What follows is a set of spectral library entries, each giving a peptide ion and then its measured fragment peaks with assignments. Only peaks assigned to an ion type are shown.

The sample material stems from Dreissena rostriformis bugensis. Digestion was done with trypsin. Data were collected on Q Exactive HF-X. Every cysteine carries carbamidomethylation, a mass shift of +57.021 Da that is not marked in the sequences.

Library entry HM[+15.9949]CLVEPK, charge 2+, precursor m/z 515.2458
- mz = 101.107, intensity = 3, annotation = imm K
- mz = 102.055, intensity = 5, annotation = imm E
- mz = 110.071, intensity = 47, annotation = imm H
- mz = 129.102, intensity = 28, annotation = y1-H2O+
- mz = 130.086, intensity = 6, annotation = y1-NH3+
- mz = 147.113, intensity = 21, annotation = y1+
- mz = 221.103, intensity = 9, annotation = b2-CH4SO+
- mz = 226.155, intensity = 21, annotation = y2-H2O+
- mz = 244.165, intensity = 100, annotation = y2+
- mz = 274.123, intensity = 3, annotation = internal-CL
- mz = 285.101, intensity = 10, annotation = b2+
- mz = 308.073, intensity = 3, annotation = internal-M[+15.9949]C
- mz = 355.197, intensity = 15, annotation = y3-H2O+
- mz = 373.196, intensity = 4, annotation = y6++
- mz = 381.134, intensity = 3, annotation = b3-CH4SO+
- mz = 421.156, intensity = 5, annotation = internal-M[+15.9949]CL
- mz = 445.132, intensity = 4, annotation = b3+
- mz = 483.246, intensity = 20, annotation = p-CH4SO++
- mz = 520.224, intensity = 2, annotation = internal-M[+15.9949]CLV
- mz = 558.213, intensity = 9, annotation = b4+
- mz = 593.287, intensity = 9, annotation = b5-CH4SO+
- mz = 629.291, intensity = 3, annotation = a5+
- mz = 657.281, intensity = 10, annotation = b5+
- mz = 722.328, intensity = 18, annotation = b6-CH4SO+
- mz = 745.390, intensity = 8, annotation = y6+
- mz = 758.330, intensity = 3, annotation = a6+
- mz = 786.326, intensity = 13, annotation = b6+
- mz = 828.425, intensity = 8, annotation = y7-CH4SO+
- mz = 892.427, intensity = 4, annotation = y7+
Est. probability: 99%

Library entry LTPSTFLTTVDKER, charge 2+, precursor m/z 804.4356
- mz = 120.081, intensity = 15, annotation = imm F
- mz = 157.097, intensity = 9, annotation = internal-PS-CO
- mz = 171.113, intensity = 8, annotation = internal-TP-CO
- mz = 175.118, intensity = 30, annotation = y1+
- mz = 185.092, intensity = 29, annotation = internal-PS
- mz = 187.144, intensity = 31, annotation = a2+
- mz = 199.108, intensity = 11, annotation = internal-TP
- mz = 215.139, intensity = 24, annotation = b2+
- mz = 268.130, intensity = 38, annotation = internal-TPS-H2O
- mz = 286.139, intensity = 21, annotation = internal-TPS
- mz = 432.259, intensity = 31, annotation = y3+
- mz = 433.206, intensity = 13, annotation = internal-PSTF
- mz = 546.290, intensity = 14, annotation = y9-NH3++
- mz = 547.285, intensity = 16, annotation = y4+
- mz = 596.321, intensity = 14, annotation = y10-H2O++
- mz = 596.822, intensity = 15, annotation = y10-NH3++
- mz = 605.327, intensity = 20, annotation = y10++
- mz = 629.329, intensity = 11, annotation = b6-H2O+
- mz = 640.342, intensity = 10, annotation = y11-NH3++
- mz = 646.346, intensity = 12, annotation = y5+
- mz = 648.842, intensity = 12, annotation = y11++
- mz = 649.339, intensity = 14, annotation = y11++ M+1
- mz = 688.359, intensity = 19, annotation = y12-H2O++
- mz = 697.370, intensity = 92, annotation = y12++
- mz = 747.396, intensity = 42, annotation = y6+
- mz = 848.446, intensity = 100, annotation = y7+
- mz = 961.529, intensity = 63, annotation = y8+
- mz = 1108.591, intensity = 44, annotation = y9+
- mz = 1209.652, intensity = 27, annotation = y10+
- mz = 1296.667, intensity = 21, annotation = y11+
- mz = 1393.737, intensity = 36, annotation = y12+
Est. probability: 99%

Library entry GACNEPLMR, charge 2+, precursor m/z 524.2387
- mz = 101.071, intensity = 20, annotation = a2+
- mz = 102.055, intensity = 8, annotation = imm E
- mz = 104.053, intensity = 7, annotation = imm M
- mz = 129.067, intensity = 15, annotation = b2+
- mz = 133.043, intensity = 53, annotation = imm C(cam)
- mz = 158.093, intensity = 8, annotation = y1-NH3+
- mz = 175.120, intensity = 64, annotation = y1+
- mz = 289.097, intensity = 10, annotation = b3+
- mz = 306.160, intensity = 11, annotation = y2+
- mz = 419.246, intensity = 7, annotation = y3+
- mz = 499.272, intensity = 11, annotation = y4-NH3+
- mz = 516.298, intensity = 100, annotation = y4+
- mz = 627.329, intensity = 11, annotation = y5-H2O+
- mz = 645.339, intensity = 25, annotation = y5+
- mz = 742.355, intensity = 9, annotation = y6-NH3+
- mz = 759.383, intensity = 43, annotation = y6+
- mz = 919.416, intensity = 18, annotation = y7+
Est. probability: 99%

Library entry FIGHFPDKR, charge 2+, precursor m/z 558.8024
- mz = 110.072, intensity = 20, annotation = imm H
- mz = 120.081, intensity = 28, annotation = imm F
- mz = 167.093, intensity = 12, annotation = internal-GH-CO
- mz = 175.119, intensity = 39, annotation = y1+
- mz = 195.089, intensity = 22, annotation = internal-GH
- mz = 233.165, intensity = 30, annotation = a2+
- mz = 257.138, intensity = 5, annotation = internal-HF-CO
- mz = 261.158, intensity = 6, annotation = b2+
- mz = 285.134, intensity = 5, annotation = internal-HF
- mz = 303.214, intensity = 100, annotation = y2+
- mz = 308.171, intensity = 4, annotation = internal-IGH
- mz = 342.156, intensity = 15, annotation = internal-GHF
- mz = 400.216, intensity = 8, annotation = y6++
- mz = 427.245, intensity = 13, annotation = a4+
- mz = 428.725, intensity = 16, annotation = y7++
- mz = 455.241, intensity = 14, annotation = b4+
- mz = 485.270, intensity = 7, annotation = y8++
- mz = 515.294, intensity = 32, annotation = y4+
- mz = 574.313, intensity = 8, annotation = a5+
- mz = 602.310, intensity = 11, annotation = b5+
- mz = 662.362, intensity = 33, annotation = y5+
- mz = 799.428, intensity = 7, annotation = y6+
- mz = 814.397, intensity = 9, annotation = b7+
- mz = 856.443, intensity = 43, annotation = y7+
Est. probability: 99%

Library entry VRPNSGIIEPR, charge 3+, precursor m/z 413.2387
- mz = 102.056, intensity = 8, annotation = imm E
- mz = 120.081, intensity = 13, annotation = b2-NH3++
- mz = 175.119, intensity = 36, annotation = y1+
- mz = 215.139, intensity = 11, annotation = internal-IE-CO
- mz = 239.151, intensity = 13, annotation = b2-NH3+
- mz = 243.136, intensity = 6, annotation = internal-IE
- mz = 255.145, intensity = 18, annotation = y2-NH3+
- mz = 256.176, intensity = 8, annotation = b2+
- mz = 268.651, intensity = 12, annotation = b5-H2O++
- mz = 272.172, intensity = 100, annotation = y2+
- mz = 277.657, intensity = 5, annotation = b5++
- mz = 297.161, intensity = 6, annotation = b6-H2O++
- mz = 306.167, intensity = 6, annotation = b6++
- mz = 383.204, intensity = 8, annotation = y3-H2O+
- mz = 401.215, intensity = 21, annotation = y3+
- mz = 467.278, intensity = 9, annotation = b4+
- mz = 514.299, intensity = 71, annotation = y4+
- mz = 554.304, intensity = 5, annotation = b5+
- mz = 583.331, intensity = 20, annotation = a6+
- mz = 594.298, intensity = 9, annotation = b6-NH3+
- mz = 609.372, intensity = 39, annotation = y5-H2O+
- mz = 611.325, intensity = 67, annotation = b6+
- mz = 627.390, intensity = 8, annotation = y5+
- mz = 696.416, intensity = 25, annotation = a7+
- mz = 724.410, intensity = 15, annotation = b7+
Est. probability: 99%